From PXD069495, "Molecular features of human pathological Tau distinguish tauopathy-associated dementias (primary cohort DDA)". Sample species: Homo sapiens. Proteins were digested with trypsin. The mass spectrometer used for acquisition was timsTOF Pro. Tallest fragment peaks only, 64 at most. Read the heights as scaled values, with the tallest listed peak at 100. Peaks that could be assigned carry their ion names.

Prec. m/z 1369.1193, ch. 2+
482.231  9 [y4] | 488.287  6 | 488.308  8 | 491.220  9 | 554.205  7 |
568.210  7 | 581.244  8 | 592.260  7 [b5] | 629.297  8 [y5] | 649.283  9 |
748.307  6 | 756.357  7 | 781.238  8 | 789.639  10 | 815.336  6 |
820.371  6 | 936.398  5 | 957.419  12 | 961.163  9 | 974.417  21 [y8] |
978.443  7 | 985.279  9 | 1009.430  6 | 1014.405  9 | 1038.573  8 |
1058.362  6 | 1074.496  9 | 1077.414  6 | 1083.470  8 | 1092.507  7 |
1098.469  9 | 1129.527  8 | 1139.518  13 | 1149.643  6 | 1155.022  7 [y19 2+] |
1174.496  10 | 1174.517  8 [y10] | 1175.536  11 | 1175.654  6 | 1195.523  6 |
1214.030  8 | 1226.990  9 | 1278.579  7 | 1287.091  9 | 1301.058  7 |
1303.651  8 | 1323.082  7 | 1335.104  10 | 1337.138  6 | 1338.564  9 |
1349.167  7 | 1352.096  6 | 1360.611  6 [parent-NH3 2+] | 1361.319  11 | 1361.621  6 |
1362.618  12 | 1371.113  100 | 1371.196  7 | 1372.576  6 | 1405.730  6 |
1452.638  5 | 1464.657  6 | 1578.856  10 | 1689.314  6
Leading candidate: ELADYLC[+71.0371]EDAQQLSLEDTFSTM[+15.9949]K, probability 0.90
Formula: C116H181N27O45S2
Theoretical neutral mass: 2736.2146 Da
Explained intensity: 11%
Cleavages seen: 6 of 22
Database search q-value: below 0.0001
Source protein: Inverted formin-2 (INF2, Q27J81)
Organism: Homo sapiens
Measured neutral mass: 2736.224 Da
Residues the ladder does not order: E1-D4, L6-L13, S14-L15, E16-T18, S20-K23